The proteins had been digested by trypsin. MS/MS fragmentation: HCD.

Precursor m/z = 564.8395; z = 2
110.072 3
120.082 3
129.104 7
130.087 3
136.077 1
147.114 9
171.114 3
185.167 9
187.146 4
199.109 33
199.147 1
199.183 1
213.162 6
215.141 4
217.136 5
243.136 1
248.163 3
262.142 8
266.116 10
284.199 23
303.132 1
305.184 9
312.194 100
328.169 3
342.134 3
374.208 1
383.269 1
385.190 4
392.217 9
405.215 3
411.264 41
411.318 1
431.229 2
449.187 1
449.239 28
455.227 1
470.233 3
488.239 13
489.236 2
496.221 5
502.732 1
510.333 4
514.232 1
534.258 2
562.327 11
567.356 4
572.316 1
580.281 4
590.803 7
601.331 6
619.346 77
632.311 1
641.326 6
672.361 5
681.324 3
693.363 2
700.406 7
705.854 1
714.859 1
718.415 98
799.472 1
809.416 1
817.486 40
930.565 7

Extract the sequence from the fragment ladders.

The 2+ precursor ion, m/z 564.8395, has neutral mass 1127.664 Da.

y series, reading in from the C-terminus, initial value water plus a proton (19.018):
y1 147.114: +128.096 = K
y2 248.163: +101.049 = T
y3 305.184: +57.021 = G
y4 392.217: +87.033 = S
y5 449.239: +57.022 = G
y6 562.327: +113.088 = L/I
y7 619.346: +57.019 = G
y8 718.415: +99.069 = V
y9 817.486: +99.071 = V
y10 930.565: +113.079 = L/I
Step from the last y ion to MH+: 198.11 = maybe P + T; order not shown

Take a proton (1.007) as the start and read the b series from the N-terminus:
b2 199.109: +198.102 = maybe P + T; order not shown
b3 312.194: +113.085 = L/I
b4 411.264: +99.070 = V
b5 510.333: +99.069 = V
b6 567.356: +57.023 = G

So far the sequence reads <198.102>LVVGLGSGTK, with masses in place of the unread parts. Leu and Ile weigh the same, so both are written L.

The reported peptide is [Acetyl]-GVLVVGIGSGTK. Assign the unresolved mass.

198.102 Da is [Acetyl]-GV, whose residues add up to 198.100.
Peptide mass: 1127.655 Da (calculated).

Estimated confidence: 99%
Assignments: 147.114 [y1+], 248.163 [y2+], 305.184 [y3+], 392.217 [y4+], 449.239 [y5+], 562.327 [y6+], 619.346 [y7+], 718.415 [y8+], 817.486 [y9+], 930.565 [y10+], 199.109 [b2+], 312.194 [b3+], 411.264 [b4+], 510.333 [b5+], 567.356 [b6+], 129.104 [y1-H2O+], 130.087 [y1-NH3+], 374.208 [y4-H2O+], 431.229 [y5-H2O+], 601.331 [y7-H2O+], 700.406 [y8-H2O+], 799.472 [y9-H2O+], 171.114 [a2+], 284.199 [a3+], 383.269 [a4+], 185.167 [int(VL-CO)], 199.147 [int(VV)], 213.162 [int(VL)], 303.132 [int(GSGT)]